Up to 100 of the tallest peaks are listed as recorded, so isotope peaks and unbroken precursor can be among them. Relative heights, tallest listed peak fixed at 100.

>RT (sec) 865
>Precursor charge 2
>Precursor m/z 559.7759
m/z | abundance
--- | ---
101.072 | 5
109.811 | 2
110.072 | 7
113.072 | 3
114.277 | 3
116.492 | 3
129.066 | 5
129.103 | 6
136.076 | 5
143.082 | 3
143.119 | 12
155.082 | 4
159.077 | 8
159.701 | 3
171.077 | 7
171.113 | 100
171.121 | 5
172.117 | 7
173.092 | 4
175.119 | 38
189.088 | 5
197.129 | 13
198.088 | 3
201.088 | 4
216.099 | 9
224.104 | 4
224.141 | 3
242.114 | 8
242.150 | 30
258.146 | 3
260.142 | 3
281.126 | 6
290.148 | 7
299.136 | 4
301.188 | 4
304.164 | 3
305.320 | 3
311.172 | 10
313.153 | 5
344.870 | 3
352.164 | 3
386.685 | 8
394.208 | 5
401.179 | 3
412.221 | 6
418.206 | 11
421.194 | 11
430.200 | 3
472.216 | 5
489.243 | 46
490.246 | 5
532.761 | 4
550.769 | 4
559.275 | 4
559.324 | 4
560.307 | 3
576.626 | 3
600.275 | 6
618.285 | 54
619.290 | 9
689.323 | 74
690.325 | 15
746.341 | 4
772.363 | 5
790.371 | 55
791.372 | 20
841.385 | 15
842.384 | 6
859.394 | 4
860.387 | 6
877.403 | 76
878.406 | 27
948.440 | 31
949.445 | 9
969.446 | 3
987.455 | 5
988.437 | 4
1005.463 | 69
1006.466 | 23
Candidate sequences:
1) LGASTAEAQDR (confidence 99%)
PTMs: none; Formula: C44H75N15O19; Theoretical neutral mass: 1117.5364 Da; Share of listed intensity explained: 83%; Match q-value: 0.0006; Organism: Mycobacterium tuberculosis; Observed mass: 1117.537 Da; Residues the ladder does not order: none
Annotated peaks: y1 at 175.119; y2 at 290.148; y3 at 418.206; y4 at 489.243; y5 at 618.285; y6 at 689.323; y7 at 790.371; y8 at 877.403; y9 at 948.440; y10 at 1005.463; b2 at 171.113; b3 at 242.150; y3-NH3 at 401.179; y4-NH3 at 472.216; y5-H2O at 600.275; y7-H2O at 772.363; y7-H2O 2+ at 386.685; y8-H2O at 859.394; y8-H2O 2+ at 430.200; y10-H2O at 987.455; y10-NH3 at 988.437; b3-H2O at 224.141; b4-H2O at 311.172; b5-H2O at 412.221; a2 at 143.119; parent-H2O 2+ at 550.769; internal GA at 129.066; internal TA-H2O at 155.082; internal AS at 159.077; internal ST-H2O at 171.077; internal TA at 173.092; internal ST at 189.088; internal GAS-H2O at 198.088; internal AE at 201.088; internal GAS at 216.099; imm Q at 101.072; b2 isotope at 172.117; y4 isotope at 490.246; y5 isotope at 619.290; y6 isotope at 690.325; y7 isotope at 791.372; y8 isotope at 878.406; y9 isotope at 949.445; y10 isotope at 1006.466

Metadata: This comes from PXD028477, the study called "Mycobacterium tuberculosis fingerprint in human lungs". Species listed for the study: Homo sapiens and Mycobacterium tuberculosis H37Rv. Proof-of-concept study testing whether pulmonary tuberculosis can be diagnosed from exhaled breath condensate (EBC) by detecting Mycobacterium tuberculosis lipids, lipoarabinomannan and proteins. Label-free proteomics compared individual EBCs from smear-positive adult TB patients and culture- or smear-positive children with healthy adults, healthy children and adults with bacterial pneumonia, and followed some children during anti-TB treatment. Conditions of this sample: material: exhaled breath condensate; extract: total protein, trypsin digest. Proteins were subjected to digestion with trypsin. Mass spectrometer: Q Exactive HF-X.